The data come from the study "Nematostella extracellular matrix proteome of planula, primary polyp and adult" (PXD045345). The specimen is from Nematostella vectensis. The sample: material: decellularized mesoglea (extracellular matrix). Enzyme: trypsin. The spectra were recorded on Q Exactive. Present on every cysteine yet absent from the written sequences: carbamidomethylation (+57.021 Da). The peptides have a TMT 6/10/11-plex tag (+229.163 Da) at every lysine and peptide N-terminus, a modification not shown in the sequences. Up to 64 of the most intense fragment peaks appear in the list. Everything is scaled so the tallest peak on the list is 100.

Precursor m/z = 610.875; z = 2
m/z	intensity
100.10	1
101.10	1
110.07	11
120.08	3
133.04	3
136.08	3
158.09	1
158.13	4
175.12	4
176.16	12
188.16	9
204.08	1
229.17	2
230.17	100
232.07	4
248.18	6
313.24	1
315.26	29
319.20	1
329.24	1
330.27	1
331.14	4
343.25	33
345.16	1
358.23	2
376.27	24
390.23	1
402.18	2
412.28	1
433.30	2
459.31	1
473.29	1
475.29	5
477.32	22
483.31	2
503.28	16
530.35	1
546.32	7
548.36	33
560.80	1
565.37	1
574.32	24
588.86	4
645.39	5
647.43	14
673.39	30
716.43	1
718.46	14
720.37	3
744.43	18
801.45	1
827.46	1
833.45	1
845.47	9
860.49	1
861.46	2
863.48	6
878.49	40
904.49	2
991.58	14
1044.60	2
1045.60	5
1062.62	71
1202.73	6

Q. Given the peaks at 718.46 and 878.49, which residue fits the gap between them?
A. The step is 160.03; cysteine (C) with carbamidomethylation has residue mass 160.03 and matches it.

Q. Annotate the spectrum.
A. y1 +K at 376.27; y2 +T at 477.32; y3 +A at 548.36; y4 +V at 647.43; y5 +A at 718.46; y6 +C at 878.49; b1 +I at 343.25; b2 +C at 503.28; b3 +A at 574.32; b4 +V at 673.39; b5 +A at 744.43; b6 +T at 845.47; y2-H2O at 459.31; y3-H2O at 530.35; y6-H2O at 860.49; y6-NH3 at 861.46; b6-H2O at 827.46; a1 at 315.26; a2 at 475.29; a3 at 546.32; a4 at 645.39; a5 at 716.43; internal-CA-CO at 204.08; internal-CA at 232.07; internal-CAV at 331.14; internal-CAVA at 402.18; immonium C(cam) at 133.04; cleaved tag at 230.17

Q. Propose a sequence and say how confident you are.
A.
1. ICAVATK | 99%

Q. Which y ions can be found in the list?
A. y1, y2, y3, y4, y5 and y6.

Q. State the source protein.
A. F5/8 type C domain-containing protein (NEMVEDRAFT_v1g129689, A7SS88), residues 35 to 41.